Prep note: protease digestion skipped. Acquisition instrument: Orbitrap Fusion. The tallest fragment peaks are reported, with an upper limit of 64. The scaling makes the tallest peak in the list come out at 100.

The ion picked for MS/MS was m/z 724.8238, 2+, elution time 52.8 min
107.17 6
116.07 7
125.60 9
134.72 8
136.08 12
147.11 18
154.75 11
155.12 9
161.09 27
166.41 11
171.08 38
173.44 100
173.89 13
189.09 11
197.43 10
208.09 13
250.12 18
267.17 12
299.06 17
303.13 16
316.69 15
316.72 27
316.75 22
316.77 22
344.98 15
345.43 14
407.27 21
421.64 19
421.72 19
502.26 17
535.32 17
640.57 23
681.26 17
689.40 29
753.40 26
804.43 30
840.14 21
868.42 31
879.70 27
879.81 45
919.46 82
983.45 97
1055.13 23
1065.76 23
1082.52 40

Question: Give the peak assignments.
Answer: 983.45 = y8; 919.46 = y8-CH4SO; 1082.52 = y9-CH4SO; 171.08 = b2-H2O; 868.42 = y7; 804.43 = y7-CH4SO; 689.40 = y6-CH4SO; 161.09 = a2; 753.40 = y6; 407.27 = y3; 147.11 = y1; 535.32 = y4; 303.13 = b3; 136.08 = imm. Y; 189.09 = b2

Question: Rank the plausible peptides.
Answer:
* STNYDDAM[Oxidation]QFLK [almost certain, 99%]